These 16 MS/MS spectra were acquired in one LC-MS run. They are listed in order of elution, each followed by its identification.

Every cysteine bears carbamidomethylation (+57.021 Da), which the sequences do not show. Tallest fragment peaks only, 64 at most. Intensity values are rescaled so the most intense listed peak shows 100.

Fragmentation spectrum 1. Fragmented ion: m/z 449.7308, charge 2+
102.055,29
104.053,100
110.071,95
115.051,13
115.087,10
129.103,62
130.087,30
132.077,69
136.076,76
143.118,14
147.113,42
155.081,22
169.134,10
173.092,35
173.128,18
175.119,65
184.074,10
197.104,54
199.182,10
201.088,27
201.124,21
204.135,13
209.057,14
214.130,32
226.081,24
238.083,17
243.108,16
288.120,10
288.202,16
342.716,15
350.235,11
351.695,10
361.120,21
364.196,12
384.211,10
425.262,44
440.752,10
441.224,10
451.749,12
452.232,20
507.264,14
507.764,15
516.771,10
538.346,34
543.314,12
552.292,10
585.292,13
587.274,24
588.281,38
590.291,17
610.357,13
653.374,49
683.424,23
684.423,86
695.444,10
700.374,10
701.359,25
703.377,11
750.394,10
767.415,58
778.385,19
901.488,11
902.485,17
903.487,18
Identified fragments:
y(1): 175.119
y(2): 288.202
y(3): 425.262
y(4): 538.346
y(5): 653.374
y(6): 767.415
y(6)++: 384.211
b(3): 361.120
y(6)-NH3: 750.394
immonium M: 104.053
immonium H: 110.071
Rank 1: MNDIHLR 99%
Precursor mass error: -2.3 ppm
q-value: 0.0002

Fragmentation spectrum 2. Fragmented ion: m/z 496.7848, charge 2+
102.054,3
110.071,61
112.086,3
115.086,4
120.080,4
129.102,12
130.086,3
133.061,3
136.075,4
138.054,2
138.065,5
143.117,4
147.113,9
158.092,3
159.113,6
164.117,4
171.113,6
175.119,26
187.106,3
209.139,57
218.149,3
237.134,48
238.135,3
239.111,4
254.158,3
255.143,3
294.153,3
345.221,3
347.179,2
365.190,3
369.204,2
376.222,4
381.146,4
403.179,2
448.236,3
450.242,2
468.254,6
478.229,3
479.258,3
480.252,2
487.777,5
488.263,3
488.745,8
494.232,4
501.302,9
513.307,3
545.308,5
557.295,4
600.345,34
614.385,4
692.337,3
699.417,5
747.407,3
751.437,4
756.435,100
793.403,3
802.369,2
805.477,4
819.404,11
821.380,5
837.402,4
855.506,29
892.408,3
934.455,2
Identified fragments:
y(1): 175.119
y(5): 513.307
y(6): 600.345
y(7): 699.417
y(8): 756.435
y(9): 855.506
b(2): 237.134
b(3): 294.153
b(5): 480.252
b(8): 747.407
y(1)-NH3: 158.092
a(2): 209.139
precursor-H2O++: 487.777
precursor-NH3++: 488.263
VS-CO internal: 159.113
VS internal: 187.106
immonium H: 110.071
immonium R-NH3: 112.086
Rank 1: HVGVSGPLAR 99%
Precursor mass error: -1.3 ppm
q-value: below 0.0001

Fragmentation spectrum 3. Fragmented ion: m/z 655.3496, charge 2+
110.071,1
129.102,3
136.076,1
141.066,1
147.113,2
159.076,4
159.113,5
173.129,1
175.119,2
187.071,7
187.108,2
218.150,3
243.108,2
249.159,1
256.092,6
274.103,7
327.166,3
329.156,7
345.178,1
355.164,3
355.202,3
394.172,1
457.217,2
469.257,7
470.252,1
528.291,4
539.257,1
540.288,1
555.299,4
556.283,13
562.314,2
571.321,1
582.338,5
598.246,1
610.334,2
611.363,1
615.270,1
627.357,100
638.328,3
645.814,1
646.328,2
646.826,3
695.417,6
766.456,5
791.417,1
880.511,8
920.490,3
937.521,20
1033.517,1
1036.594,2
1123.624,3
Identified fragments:
y(1): 147.113
y(2): 218.150
y(3): 355.202
y(4): 469.257
y(5): 582.338
y(6): 695.417
y(7): 766.456
y(8): 880.511
y(9): 937.521
y(10): 1036.594
y(11): 1123.624
y(11)++: 562.314
b(2): 187.071
b(3): 274.103
b(7): 615.270
y(1)-H2O: 129.102
y(9)-NH3: 920.490
b(3)-H2O: 256.092
b(4)-H2O: 355.164
b(7)-NH3: 598.246
a(2): 159.076
precursor-NH3++: 646.826
GNA internal: 243.108
immonium H: 110.071
Rank 1: GESVGNALINHAK 99%
Precursor mass error: +4.6 ppm
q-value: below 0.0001

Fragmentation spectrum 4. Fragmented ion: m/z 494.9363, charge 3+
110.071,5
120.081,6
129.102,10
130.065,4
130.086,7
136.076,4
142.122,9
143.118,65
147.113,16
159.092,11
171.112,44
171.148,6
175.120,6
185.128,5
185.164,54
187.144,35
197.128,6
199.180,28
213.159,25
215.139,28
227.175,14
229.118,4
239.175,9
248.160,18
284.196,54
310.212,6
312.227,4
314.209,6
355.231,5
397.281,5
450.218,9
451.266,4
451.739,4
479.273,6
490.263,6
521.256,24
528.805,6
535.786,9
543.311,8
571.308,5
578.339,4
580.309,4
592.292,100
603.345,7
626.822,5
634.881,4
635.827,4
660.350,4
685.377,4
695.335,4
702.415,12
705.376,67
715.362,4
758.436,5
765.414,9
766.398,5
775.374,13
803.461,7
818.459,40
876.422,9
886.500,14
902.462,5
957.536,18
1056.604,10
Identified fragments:
y(1): 147.113
y(3)++: 197.128
y(7): 765.414
y(8)++: 451.739
y(10)++: 535.786
y(11)++: 571.308
y(12)++: 635.827
b(2): 213.159
y(1)-H2O: 129.102
y(1)-NH3: 130.086
y(5)-H2O: 603.345
y(12)-H2O++: 626.822
a(2): 185.164
a(3): 314.209
immonium H: 110.071
immonium F: 120.081
Rank 1: LVEAPAHGSVEFVK 99%
Precursor mass error: -0.5 ppm
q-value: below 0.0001
Likely co-fragmented peptide: GILIAASDTK/2 at m/z 494.79, with b(2) 171.112, y(2) 248.160, b(3) 284.196, b(4) 397.281, y(4) 450.218, y(5) 521.256, y(6) 592.292, y(7) 705.376, y(8) 818.459

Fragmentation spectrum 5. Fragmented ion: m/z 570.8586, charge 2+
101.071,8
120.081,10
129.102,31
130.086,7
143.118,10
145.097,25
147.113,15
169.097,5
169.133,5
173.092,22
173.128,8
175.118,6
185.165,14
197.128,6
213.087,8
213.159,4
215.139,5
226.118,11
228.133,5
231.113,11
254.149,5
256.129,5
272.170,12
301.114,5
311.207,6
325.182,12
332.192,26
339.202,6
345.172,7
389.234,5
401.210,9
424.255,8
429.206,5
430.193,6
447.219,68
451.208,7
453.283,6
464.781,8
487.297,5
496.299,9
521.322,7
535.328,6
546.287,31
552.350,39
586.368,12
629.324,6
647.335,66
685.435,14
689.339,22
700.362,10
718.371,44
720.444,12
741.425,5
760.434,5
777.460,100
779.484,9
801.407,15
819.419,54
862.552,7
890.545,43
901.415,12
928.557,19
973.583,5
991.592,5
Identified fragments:
y(1): 175.118
y(5): 586.368
y(6): 685.435
y(8): 928.557
y(8)++: 464.781
y(9)++: 521.322
b(2): 213.159
a(2): 185.165
Rank 1: VLDKVNAIIR 90%
Precursor mass error: +0.0 ppm
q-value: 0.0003
Likely co-fragmented peptide: KPVQVPAGITATVDGQK/3 at m/z 570.33, with y(1) 147.113, y(3) 332.192, y(4) 447.219, b(4) 453.283, y(5) 546.287, b(5) 552.350, y(6) 647.335, y(7) 718.371, b(8) 777.460, y(8) 819.419, b(9) 890.545, b(10) 991.592

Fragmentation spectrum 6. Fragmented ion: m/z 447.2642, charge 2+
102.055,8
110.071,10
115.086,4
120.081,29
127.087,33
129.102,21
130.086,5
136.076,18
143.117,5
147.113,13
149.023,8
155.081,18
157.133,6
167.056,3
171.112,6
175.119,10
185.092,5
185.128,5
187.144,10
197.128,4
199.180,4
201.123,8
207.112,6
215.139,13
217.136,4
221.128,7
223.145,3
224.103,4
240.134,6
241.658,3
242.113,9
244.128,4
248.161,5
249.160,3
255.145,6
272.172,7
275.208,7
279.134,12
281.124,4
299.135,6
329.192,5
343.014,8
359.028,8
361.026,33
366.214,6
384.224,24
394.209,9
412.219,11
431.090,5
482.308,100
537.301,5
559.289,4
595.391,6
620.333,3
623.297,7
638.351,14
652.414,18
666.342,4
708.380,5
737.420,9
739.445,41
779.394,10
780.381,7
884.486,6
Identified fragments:
y(1): 175.119
y(2): 272.172
y(4): 482.308
y(4)++: 241.658
y(5): 595.391
y(6): 652.414
y(7): 739.445
b(2): 155.081
b(3): 242.113
b(4): 299.135
b(5): 412.219
y(2)-NH3: 255.145
b(3)-H2O: 224.103
b(4)-H2O: 281.124
b(5)-H2O: 394.209
a(2): 127.087
a(5): 384.224
PS internal: 185.092
Rank 1: GPSGLPLPR 99%
Precursor mass error: +0.9 ppm
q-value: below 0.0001
Likely co-fragmented peptide: LGGETFVTFDKK/3 at m/z 447.91, with y(1) 147.113, b(2) 171.112, y(2) 275.208, y(4) 537.301, y(5) 638.351, y(6) 737.420, y(7) 884.486

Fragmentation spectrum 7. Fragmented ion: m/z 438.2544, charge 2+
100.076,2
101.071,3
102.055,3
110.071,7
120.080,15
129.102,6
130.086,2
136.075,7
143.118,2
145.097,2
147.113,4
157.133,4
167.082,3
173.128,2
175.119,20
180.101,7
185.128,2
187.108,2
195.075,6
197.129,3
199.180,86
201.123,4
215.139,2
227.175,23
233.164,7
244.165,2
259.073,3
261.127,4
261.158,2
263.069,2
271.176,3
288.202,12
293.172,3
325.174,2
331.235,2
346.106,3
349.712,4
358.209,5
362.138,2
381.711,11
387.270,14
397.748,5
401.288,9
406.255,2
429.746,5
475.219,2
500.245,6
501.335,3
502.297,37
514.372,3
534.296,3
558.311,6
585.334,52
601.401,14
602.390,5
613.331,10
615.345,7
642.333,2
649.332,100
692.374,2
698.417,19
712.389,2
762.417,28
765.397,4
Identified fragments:
y(1): 175.119
y(2): 288.202
y(3): 387.270
y(4): 502.297
y(5): 649.332
y(6): 762.417
y(6)++: 381.711
b(2): 227.175
y(2)-NH3: 271.176
y(5)-CH4SO: 585.334
y(6)-CH4SO: 698.417
y(6)-CH4SO++: 349.712
a(2): 199.180
precursor-CH4SO++: 406.255
LM[Oxidation] internal: 261.127
M[Oxidation]D internal: 263.069
M[Oxidation]DV internal: 362.138
LM[Oxidation]DV internal: 475.219
Rank 1: LLM[Oxidation]DVIR 99%
Precursor mass error: -0.4 ppm
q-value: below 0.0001

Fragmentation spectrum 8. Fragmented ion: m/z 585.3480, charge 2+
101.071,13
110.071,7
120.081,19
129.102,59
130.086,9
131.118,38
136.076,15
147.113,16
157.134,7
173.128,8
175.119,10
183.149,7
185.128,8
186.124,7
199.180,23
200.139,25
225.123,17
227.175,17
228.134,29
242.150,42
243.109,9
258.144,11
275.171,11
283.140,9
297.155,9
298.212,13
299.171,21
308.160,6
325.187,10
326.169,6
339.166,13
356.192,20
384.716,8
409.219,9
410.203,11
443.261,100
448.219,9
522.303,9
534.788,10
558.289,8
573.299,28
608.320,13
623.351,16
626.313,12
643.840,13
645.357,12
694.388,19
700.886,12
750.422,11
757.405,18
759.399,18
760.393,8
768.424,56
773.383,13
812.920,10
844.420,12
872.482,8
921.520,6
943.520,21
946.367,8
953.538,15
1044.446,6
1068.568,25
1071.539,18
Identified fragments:
y(1): 147.113
y(2): 275.171
y(5): 573.299
y(7): 759.399
y(8): 872.482
y(9): 943.520
b(2): 227.175
b(3): 298.212
y(1)-H2O: 129.102
y(1)-NH3: 130.086
y(2)-NH3: 258.144
a(2): 199.180
immonium Q: 101.071
Rank 1: LIAISVPSNQK 99%
Precursor mass error: -0.1 ppm
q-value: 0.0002
Likely co-fragmented peptide: IQNLAFDGKPIDPAQK/3 at m/z 585.65, with b(2) 242.150, b(3) 356.192, y(4) 443.261, y(5) 558.289, y(7) 768.424, y(9) 953.538, y(10) 1068.568

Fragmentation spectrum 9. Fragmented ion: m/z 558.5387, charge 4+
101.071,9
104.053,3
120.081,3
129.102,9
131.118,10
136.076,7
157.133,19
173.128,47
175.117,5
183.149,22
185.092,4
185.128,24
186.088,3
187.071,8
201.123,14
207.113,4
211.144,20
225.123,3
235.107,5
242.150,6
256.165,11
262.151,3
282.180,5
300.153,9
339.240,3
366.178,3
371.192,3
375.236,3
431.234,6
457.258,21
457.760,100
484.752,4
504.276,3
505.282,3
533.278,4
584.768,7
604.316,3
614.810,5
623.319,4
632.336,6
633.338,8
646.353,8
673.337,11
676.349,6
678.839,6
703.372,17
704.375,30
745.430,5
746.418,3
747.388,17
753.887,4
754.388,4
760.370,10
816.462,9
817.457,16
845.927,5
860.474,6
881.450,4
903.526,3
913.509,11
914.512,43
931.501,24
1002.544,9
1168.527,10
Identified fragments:
y(1): 175.117
y(4): 533.278
y(10): 1168.527
y(10)++: 584.768
y(13)++: 753.887
y(15)++: 845.927
b(2): 242.150
b(2)-NH3: 225.123
immonium Q: 101.071
immonium F: 120.081
y(13)++ M+1: 754.388
Rank 1: LQGELPSPLKPPSGCHFNPR 90%
Precursor mass error: -2.7 ppm
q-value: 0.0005
Likely co-fragmented peptide: SIPLAQEISR/2 at m/z 557.32, with b(2) 201.123, y(2) 262.151, y(3) 375.236, y(4) 504.276, y(5) 632.336, y(6) 703.372, y(7) 816.462, y(8) 913.509

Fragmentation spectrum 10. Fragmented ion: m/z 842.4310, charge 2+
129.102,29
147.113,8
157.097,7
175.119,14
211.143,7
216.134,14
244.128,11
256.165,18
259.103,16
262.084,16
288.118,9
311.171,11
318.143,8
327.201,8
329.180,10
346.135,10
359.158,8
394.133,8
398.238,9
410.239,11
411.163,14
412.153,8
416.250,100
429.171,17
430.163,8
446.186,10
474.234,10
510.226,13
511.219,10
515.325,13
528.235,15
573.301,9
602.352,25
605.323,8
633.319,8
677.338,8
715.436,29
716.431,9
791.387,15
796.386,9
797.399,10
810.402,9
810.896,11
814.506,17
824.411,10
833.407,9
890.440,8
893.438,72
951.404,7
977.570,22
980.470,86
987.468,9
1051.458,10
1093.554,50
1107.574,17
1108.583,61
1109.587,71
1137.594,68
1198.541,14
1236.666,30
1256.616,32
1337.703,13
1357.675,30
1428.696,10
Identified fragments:
y(1): 147.113
y(7): 796.386
y(8): 893.438
y(9): 980.470
y(10): 1093.554
y(11): 1256.616
y(12): 1357.675
y(13): 1428.696
b(2): 157.097
b(3): 256.165
b(4): 327.201
b(5)-H2O: 410.239
b(6)-H2O: 573.301
a(2): 129.102
GVAT internal: 329.180
Rank 1: VGVATYLSPSTCLSTK 99%
Precursor mass error: -4.4 ppm
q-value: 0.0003
Likely co-fragmented peptide: SGNSTVCYVLSVPTAK/2 at m/z 841.92, with b(3) 259.103, b(4) 346.135, y(4) 416.250, y(6) 602.352, y(7) 715.436, y(8) 814.506, y(9) 977.570, y(10) 1137.594, y(11) 1236.666, y(12) 1337.703

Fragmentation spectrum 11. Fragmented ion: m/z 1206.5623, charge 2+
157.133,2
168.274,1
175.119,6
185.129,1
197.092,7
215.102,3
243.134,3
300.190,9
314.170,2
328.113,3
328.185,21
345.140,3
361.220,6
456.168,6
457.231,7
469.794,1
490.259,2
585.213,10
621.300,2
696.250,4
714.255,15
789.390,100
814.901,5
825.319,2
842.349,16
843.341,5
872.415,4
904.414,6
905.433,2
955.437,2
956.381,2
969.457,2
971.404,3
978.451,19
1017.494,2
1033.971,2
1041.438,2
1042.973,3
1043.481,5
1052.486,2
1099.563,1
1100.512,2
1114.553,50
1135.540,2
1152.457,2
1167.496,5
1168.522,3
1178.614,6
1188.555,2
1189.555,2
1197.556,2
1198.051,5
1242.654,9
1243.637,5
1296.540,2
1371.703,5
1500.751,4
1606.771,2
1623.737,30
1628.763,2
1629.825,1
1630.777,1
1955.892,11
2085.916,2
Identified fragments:
y(1): 175.119
y(3): 361.220
y(4): 490.259
y(5): 621.300
y(7): 789.390
y(8): 904.414
y(9): 1017.494
y(10): 1114.553
y(11): 1242.654
y(12): 1371.703
y(13): 1500.751
y(14): 1628.763
y(14)++: 814.901
y(15)++: 872.415
y(17): 1955.892
y(17)++: 978.451
y(18)++: 1042.973
b(2): 215.102
b(3): 328.185
b(4): 457.231
b(9): 1041.438
b(14): 1623.737
y(17)-H2O++: 969.457
y(18)-H2O++: 1033.971
b(2)-H2O: 197.092
b(10)-H2O: 1152.457
a(3): 300.190
precursor-H2O++: 1197.556
precursor-NH3++: 1198.051
AI-CO internal: 157.133
AI internal: 185.129
IE internal: 243.134
AIE internal: 314.170
PDD internal: 328.113
PDDQ internal: 456.168
PDDQE internal: 585.213
PDDQEE internal: 714.255
y(18)++ M+1: 1043.481
Rank 1: [Acetyl]-TAIEPDDQEEKPLDPAMESVR 99%
Precursor mass error: -2.6 ppm
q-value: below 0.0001

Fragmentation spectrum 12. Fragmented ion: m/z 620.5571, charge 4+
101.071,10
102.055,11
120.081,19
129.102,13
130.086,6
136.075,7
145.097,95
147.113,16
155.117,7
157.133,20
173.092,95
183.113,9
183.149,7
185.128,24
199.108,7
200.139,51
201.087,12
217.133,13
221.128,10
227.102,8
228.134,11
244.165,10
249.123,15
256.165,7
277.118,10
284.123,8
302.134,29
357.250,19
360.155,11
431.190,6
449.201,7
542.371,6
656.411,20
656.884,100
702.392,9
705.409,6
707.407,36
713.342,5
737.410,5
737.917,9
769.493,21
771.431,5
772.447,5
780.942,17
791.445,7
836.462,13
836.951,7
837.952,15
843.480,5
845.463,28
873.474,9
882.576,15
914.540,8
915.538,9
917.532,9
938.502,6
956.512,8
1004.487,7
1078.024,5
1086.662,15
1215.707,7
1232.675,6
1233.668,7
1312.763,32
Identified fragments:
y(1): 147.113
y(2): 244.165
y(6): 713.342
y(16)++: 1004.487
y(17)++: 1078.024
b(2): 228.134
y(1)-H2O: 129.102
y(1)-NH3: 130.086
a(2): 200.139
immonium E: 102.055
immonium F: 120.081
immonium Y: 136.075
Rank 1: NLPFDNIYREEVYLCHATPK 90%
Precursor mass error: -0.4 ppm
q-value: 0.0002
Organism: Rhizobium johnstonii
Likely co-fragmented peptide: TAEFTPEGFLLNGKPLK/3 at m/z 621.34, with b(2) 173.092, b(3) 302.134, y(3) 357.250, b(4) 449.201, y(6) 656.411, y(7) 769.493, y(8) 882.576, y(10) 1086.662, y(11) 1215.707, y(12) 1312.763

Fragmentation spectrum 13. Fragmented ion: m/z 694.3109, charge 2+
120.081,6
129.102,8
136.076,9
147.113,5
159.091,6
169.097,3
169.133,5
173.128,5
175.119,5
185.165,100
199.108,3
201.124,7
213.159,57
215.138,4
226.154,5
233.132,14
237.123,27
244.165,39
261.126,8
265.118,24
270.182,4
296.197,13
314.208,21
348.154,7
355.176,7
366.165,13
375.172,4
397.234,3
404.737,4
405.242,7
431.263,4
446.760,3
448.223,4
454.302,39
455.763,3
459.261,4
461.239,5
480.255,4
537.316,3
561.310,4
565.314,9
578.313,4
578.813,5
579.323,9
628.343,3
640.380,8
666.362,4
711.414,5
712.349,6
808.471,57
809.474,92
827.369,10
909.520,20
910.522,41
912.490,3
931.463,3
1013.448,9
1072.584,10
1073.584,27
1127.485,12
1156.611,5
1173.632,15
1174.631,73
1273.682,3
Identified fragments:
y(1): 175.119
y(4): 480.255
y(6): 712.349
y(7): 827.369
y(8): 1013.448
y(9): 1127.485
b(2): 261.126
b(3): 375.172
a(2): 233.132
immonium F: 120.081
immonium W: 159.091
Rank 1: M[Oxidation]LNWDTMFASR 90%
Precursor mass error: +0.9 ppm
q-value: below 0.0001
Likely co-fragmented peptide: LVTYTPAWPLPK/2 at m/z 693.39, with y(1) 147.113, b(2) 213.159, y(2) 244.165, b(3) 314.208, y(4) 454.302, b(5) 578.313, y(5) 640.380, y(6) 711.414, y(7) 808.471, y(8) 909.520, y(9) 1072.584, y(10) 1173.632

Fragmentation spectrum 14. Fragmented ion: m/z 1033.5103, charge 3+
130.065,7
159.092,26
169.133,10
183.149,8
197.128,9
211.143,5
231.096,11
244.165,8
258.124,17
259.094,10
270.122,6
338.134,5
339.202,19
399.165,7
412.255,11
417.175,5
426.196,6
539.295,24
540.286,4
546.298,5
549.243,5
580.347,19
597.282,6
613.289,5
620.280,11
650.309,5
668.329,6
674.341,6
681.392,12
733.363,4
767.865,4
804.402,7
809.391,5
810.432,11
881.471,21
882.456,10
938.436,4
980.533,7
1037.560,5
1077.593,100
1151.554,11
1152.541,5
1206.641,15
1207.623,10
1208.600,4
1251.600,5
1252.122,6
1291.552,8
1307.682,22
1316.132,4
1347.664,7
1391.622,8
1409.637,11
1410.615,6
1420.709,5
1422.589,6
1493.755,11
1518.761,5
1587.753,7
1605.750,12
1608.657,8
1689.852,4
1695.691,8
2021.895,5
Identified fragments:
y(2): 244.165
y(4): 412.255
y(6): 580.347
y(7): 681.392
y(8): 810.432
y(9): 881.471
y(10): 980.533
y(11): 1077.593
y(11)++: 539.295
y(12): 1206.641
y(13): 1307.682
y(14): 1493.755
y(16): 1689.852
y(24)++: 1251.600
y(27)++: 1420.709
b(2): 259.094
b(5): 597.282
b(6): 668.329
b(13): 1409.637
b(15): 1605.750
b(18): 2021.895
b(3)-H2O: 338.134
b(6)-H2O: 650.309
b(13)-H2O: 1391.622
b(15)-H2O: 1587.753
b(17)-NH3++: 938.436
a(2): 231.096
PV-CO internal: 169.133
PL-CO internal: 183.149
PV internal: 197.128
PL internal: 211.143
PLQ internal: 339.202
WTE-H2O internal: 399.165
WTE internal: 417.175
immonium W: 159.092
Rank 1: EEPLQAEAAAHFDPVWTEPVAETPAPAPK 99%
Precursor mass error: +1.9 ppm
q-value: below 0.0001

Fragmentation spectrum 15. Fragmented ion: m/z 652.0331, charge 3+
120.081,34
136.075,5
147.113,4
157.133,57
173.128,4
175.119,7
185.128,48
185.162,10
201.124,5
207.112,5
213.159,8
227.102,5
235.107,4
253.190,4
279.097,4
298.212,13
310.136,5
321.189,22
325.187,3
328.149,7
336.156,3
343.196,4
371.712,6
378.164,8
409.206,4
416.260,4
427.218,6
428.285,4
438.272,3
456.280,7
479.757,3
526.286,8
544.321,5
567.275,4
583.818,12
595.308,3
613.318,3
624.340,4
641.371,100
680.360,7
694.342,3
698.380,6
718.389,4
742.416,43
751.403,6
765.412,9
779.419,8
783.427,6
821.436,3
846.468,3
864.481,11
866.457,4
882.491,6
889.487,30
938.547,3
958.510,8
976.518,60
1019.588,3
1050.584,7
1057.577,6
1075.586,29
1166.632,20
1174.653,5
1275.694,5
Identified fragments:
y(1): 147.113
y(9): 938.547
y(11): 1166.632
y(11)++: 583.818
b(2): 185.128
b(3): 298.212
y(10)-H2O++: 526.286
a(2): 157.133
VYD internal: 378.164
immonium Y: 136.075
Rank 1: LAIVYDIPMALNHATAIK 90%
Precursor mass error: +0.9 ppm
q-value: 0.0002
Likely co-fragmented peptide: AILGTPETVVSFTPQQIR/3 at m/z 653.03, with y(1) 175.119, y(3) 416.260, b(5) 456.280, y(4) 544.321, y(5) 641.371, y(6) 742.416, b(8) 783.427, b(9) 882.491, y(7) 889.487, y(8) 976.518, y(9) 1075.586, y(10) 1174.653

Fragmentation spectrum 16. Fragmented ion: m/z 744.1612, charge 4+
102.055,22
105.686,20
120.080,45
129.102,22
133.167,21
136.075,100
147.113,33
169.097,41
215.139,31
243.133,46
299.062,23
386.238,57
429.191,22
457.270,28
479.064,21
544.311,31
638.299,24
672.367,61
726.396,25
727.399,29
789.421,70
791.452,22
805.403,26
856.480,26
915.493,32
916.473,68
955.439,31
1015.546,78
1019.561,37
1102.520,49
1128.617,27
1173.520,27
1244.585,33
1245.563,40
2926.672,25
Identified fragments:
y(1): 147.113
y(4): 386.238
y(5): 457.270
y(6): 544.311
y(7): 672.367
y(9): 856.480
y(10): 1019.561
b(9): 916.473
b(10): 1015.546
b(11): 1128.617
y(1)-H2O: 129.102
PA internal: 169.097
LT internal: 215.139
immonium E: 102.055
immonium Y: 136.075
Rank 1: VPALVTDYGVLTETPAILTYIAQSAPAAK 90%
Precursor mass error: +1.6 ppm
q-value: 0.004

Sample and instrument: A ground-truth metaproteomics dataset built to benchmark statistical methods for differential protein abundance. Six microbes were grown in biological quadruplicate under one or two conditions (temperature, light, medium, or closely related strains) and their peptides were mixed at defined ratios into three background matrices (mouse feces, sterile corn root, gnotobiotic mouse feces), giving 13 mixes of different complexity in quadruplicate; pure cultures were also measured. Proteins were digested with trypsin. Data were collected with HCD fragmentation on Orbitrap Exploris 480.